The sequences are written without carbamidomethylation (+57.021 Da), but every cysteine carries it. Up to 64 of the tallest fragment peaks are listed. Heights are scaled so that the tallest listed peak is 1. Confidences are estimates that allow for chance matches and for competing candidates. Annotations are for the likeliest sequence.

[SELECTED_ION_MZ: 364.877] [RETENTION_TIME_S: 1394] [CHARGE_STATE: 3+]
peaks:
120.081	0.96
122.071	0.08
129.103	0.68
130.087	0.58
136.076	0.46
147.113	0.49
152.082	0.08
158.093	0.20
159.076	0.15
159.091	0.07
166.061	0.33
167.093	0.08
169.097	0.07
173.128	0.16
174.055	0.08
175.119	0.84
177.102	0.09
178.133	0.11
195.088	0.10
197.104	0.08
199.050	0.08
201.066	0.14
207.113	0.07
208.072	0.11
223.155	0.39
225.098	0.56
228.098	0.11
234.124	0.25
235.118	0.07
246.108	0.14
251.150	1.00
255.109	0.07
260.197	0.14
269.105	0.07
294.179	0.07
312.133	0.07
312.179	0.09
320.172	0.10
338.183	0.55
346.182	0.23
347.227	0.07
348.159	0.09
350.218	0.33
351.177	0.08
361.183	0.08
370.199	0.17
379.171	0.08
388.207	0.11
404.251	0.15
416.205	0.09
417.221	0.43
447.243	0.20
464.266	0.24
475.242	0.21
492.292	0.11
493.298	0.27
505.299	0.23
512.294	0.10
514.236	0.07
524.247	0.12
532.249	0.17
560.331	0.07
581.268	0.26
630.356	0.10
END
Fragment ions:
y1 +K 147.113
y2 +L 260.197
y3 +S 347.227
y4 +G 404.251
y5 +T 505.299
b2 +SH 225.098
b3 +L 338.183
b4 +H 475.242
b8++ 417.221
y1-H2O 129.103
y1-NH3 130.087
b3-H2O 320.172
a2 197.104
a4 447.243
internal TGS-H2O 228.098
internal TGS 246.108
internal HLH 388.207
Peptide call: SHLHITGSLK 99%
Mods: none | Formula: C48H81N15O14 | Share of listed intensity explained: 35% | Cleavages seen: 8 of 9 | Protein: 3-deoxy-D-manno-octulosonic acid transferase (waaA, B4F0X9) | Position in protein: 199-208 | Measured neutral mass: 1091.609 Da | Stretches of unproven order: S1-H2
Further peaks fit a co-eluting peptide: LHVNVDAGNR, charge 3, m/z 365.53; its peaks: y1 175.119, b2 251.150, y3 346.182, b3 350.218, b4 464.266, y5 532.249

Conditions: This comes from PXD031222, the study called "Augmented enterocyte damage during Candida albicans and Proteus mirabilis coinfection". Species in the dataset: Candida albicans and Proteus mirabilis HI4320. Sample conditions: strain: HI4320; medium: KBM cell culture medium; treatment: none (unconditioned medium); time: 5 h. Proteolytic enzyme: trypsin. The measurements were made on Q Exactive HF.